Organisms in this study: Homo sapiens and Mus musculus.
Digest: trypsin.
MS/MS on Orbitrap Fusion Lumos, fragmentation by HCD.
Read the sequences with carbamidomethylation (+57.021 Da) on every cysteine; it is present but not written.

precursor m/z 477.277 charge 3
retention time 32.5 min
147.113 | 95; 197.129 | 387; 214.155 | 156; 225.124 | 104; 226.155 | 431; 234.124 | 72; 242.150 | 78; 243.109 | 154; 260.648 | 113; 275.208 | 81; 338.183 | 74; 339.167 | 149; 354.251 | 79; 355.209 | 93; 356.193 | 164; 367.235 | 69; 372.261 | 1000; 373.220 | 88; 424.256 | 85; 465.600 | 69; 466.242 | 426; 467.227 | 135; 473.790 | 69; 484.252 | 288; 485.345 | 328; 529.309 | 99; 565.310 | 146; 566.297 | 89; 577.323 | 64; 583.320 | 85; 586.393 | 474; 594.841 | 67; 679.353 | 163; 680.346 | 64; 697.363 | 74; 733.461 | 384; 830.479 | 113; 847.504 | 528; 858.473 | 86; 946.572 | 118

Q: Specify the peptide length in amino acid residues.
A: Residues: 12.

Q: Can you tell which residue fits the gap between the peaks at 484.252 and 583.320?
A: With a residue mass of 99.068, valine (V) matches the gap of 99.068.

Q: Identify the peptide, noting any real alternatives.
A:
* QLNQVNFTLPKK [99%]

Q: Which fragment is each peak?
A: 372.261 y3; 847.504 y7; 586.393 y5; 226.155 int(PK); 466.242 b4-H2O; 733.461 y6; 485.345 y4; 484.252 b4; 356.193 b3; 679.353 b6-H2O; 214.155 a2; 243.109 int(NQ); 339.167 b3-NH3; 565.310 b5-H2O; 467.227 b4-NH3; 946.572 y8; 830.479 y7-NH3; 225.124 b2-NH3; 529.309 y9-NH3++; 147.113 y1; 566.297 b5-NH3; 424.256 y7++; 583.320 b5; 275.208 y2; 354.251 y3-H2O; 242.150 b2; 697.363 b6; 338.183 b3-H2O; 367.235 y6++; 473.790 y8++; 594.841 y10++